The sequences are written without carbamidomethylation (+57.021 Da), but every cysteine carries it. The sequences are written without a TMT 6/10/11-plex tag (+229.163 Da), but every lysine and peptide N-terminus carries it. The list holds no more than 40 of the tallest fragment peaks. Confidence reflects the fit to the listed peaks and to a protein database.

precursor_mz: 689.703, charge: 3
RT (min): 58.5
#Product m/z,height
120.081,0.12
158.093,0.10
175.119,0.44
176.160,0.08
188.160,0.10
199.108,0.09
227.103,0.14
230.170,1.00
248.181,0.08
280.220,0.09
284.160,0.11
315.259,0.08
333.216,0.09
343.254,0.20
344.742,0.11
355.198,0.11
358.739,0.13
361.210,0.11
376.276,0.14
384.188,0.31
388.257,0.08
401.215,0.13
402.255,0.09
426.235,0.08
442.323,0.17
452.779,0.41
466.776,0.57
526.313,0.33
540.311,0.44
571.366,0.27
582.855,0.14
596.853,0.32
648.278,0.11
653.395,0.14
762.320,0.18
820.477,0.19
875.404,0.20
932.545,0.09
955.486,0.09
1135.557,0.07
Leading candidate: KESEFLLNSCPER
Match probability: 99%
Mods: only the fixed ones
Molecular formula: C84[13C]8H149N21[15N]2O28S
Monoisotopic mass: 2066.0872 Da
Explained intensity: 61%
Bond coverage: 9 of 12
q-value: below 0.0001
Protein: IgG receptor FcRn large subunit p51 (Fcgrt, Q61559)
Residues: 173-185
Protein's organism: Mus musculus
Precursor neutral mass: 2066.087 Da
Peak identities: {"y1": 175.12, "y3": 401.22, "y5": 648.28, "y6": 762.32, "y7": 875.40, "y9": 1135.56, "b2++": 358.74, "b3++": 402.26, "b4": 932.55, "b4++": 466.78, "b5++": 540.31, "b6++": 596.85, "b7++": 653.40, "y1-NH3": 158.09, "y3-NH3": 384.19, "int PE-CO": 199.11, "int PE": 227.10, "imm. F": 120.08, "whole tag": 230.17}

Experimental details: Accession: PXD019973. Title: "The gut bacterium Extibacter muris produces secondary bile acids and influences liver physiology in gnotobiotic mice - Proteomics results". Species: Mus musculus. The sample: material: liver. Protein digestion was performed with trypsin. Data were collected on Q Exactive HF.